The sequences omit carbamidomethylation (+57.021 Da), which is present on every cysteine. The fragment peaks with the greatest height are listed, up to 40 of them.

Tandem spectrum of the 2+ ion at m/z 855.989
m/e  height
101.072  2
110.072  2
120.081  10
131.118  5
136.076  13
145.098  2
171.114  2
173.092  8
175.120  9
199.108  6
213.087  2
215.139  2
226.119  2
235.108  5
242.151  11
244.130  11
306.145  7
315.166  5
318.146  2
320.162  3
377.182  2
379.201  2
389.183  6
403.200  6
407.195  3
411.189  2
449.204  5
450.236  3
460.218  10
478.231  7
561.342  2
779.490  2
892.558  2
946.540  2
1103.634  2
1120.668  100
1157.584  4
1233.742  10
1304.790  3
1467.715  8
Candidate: TAAYAIPMLQLLLHR, probability 99%
Molecular formula: C79H131N21O19S | Backbone bonds with an ion: 7 of 14 | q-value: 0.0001 | Organism: Homo sapiens | Measured neutral mass: 1709.963 Da | Order taken from the database: T1-A2, P7-L9, Q10-H14
What each peak is: [(1120.668, "y_9"), (136.076, "Imm-Y"), (242.151, "internal LQ"), (244.130, "b_3"), (1233.742, "y_10"), (460.218, "b_5-H2O"), (175.120, "y_1"), (173.092, "b_2"), (478.231, "b_5"), (306.145, "internal AAY"), (389.183, "b_4-H2O"), (235.108, "internal AY"), (1304.790, "y_11"), (407.195, "b_4"), (450.236, "a_5"), (1103.634, "y_9-NH3"), (779.490, "y_6"), (226.119, "b_3-H2O"), (110.072, "Imm-H"), (145.098, "a_2"), (377.182, "internal AAYA"), (101.072, "Imm-Q"), (379.201, "a_4")]

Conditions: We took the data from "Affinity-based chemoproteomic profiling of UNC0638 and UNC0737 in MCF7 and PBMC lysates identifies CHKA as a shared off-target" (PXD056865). Sample source (organism): Homo sapiens. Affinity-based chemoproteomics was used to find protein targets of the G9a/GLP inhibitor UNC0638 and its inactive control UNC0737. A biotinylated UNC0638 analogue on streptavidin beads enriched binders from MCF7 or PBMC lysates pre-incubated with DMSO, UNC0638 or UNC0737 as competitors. The sample: strain: MCF7; material: whole cell lysate; extract: affinity pull-down on immobilised UNC0965 (biotinylated UNC0638). Digested with trypsin. Instrument: Q Exactive. The software merged each recognised isotope cluster into one peak at charge 1.